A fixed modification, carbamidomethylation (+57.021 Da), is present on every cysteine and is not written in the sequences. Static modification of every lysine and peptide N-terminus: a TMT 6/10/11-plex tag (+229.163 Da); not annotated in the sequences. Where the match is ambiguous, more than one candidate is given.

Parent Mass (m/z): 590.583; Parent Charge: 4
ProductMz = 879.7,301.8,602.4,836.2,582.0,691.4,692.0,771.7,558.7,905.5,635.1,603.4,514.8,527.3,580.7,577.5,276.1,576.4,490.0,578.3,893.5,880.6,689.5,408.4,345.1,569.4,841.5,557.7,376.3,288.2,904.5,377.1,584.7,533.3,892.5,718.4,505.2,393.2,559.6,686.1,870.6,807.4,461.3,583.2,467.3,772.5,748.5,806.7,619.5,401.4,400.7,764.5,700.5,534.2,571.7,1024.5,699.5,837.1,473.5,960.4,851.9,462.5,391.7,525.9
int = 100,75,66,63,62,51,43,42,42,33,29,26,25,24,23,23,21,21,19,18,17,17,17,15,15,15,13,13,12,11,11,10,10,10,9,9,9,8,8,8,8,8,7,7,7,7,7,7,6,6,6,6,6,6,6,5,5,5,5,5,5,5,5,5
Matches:
1. DLKPENILCESPEK | almost certain, 99%
Elemental formula: C95[13C]12H178N21[15N]3O32S
Theoretical neutral mass: 2358.3073 Da
Cleavages seen: 8 of 13
Precursor neutral mass: 2358.303 Da
Order not shown by the fragments: L2-K3, P4-L8
Fragment assignments: 376.3 (y(1)), 505.2 (y(2)), 602.4 (y(3)), 301.8 (y(3)^2), 689.5 (y(4)), 490.0 (y(6)^2), 345.1 (b(1)), 408.4 (b(3)^2), 691.4 (b(8)^2), 771.7 (b(9)^2), 836.2 (b(10)^2), 879.7 (b(11)^2), 960.4 (y(6)-H2O), 635.1 (b(7)^2 or y(12)^3), 603.4 (y(3) 13C)

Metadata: Biological source: Homo sapiens. Conditions of this sample: fraction: 2. Proteolysis: trypsin. Instrument and fragmentation method: Orbitrap Fusion Lumos, CID. Fragment masses are of low resolution, good to about 0.5 m/z.